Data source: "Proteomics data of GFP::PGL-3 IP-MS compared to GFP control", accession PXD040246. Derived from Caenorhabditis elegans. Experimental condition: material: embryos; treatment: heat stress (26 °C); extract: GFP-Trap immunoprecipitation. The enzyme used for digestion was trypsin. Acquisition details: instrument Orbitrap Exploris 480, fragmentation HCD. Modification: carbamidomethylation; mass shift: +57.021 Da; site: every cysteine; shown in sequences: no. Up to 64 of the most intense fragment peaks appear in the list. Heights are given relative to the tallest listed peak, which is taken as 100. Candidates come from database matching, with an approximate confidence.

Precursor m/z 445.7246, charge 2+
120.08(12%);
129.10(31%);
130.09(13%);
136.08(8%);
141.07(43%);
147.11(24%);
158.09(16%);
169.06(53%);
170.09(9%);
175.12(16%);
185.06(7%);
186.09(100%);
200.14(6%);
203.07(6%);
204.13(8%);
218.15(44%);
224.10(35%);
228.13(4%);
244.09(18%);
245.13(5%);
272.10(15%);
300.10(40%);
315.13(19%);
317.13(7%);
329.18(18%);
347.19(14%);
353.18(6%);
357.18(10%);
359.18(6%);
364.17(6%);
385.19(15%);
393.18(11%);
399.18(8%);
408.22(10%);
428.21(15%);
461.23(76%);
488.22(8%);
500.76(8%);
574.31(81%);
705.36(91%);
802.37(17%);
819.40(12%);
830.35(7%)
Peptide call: ANMLNEAK, 99%
Modified residues: none
Molecular formula: C36H63N11O13S
Monoisotopic mass: 889.4328 Da
Mass error: +2.1 ppm
Matched intensity: 74%
Bonds covered: 7 of 7
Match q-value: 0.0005
Neutral mass: 889.435 Da
Stretches of unproven order: none
Matched peaks:
  147.11 y1
  218.15 y2
  347.19 y3
  461.23 y4
  574.31 y5
  705.36 y6
  819.40 y7
  186.09 b2
  317.13 b3
  129.10 y1-H2O
  130.09 y1-NH3
  200.14 y2-H2O
  329.18 y3-H2O
  802.37 y7-NH3
  169.06 b2-NH3
  300.10 b3-NH3
  158.09 a2
  228.13 int. LN
  244.09 int. NE
  245.13 int. ML
  315.13 int. NEA
  357.18 int. LNE
  428.21 int. LNEA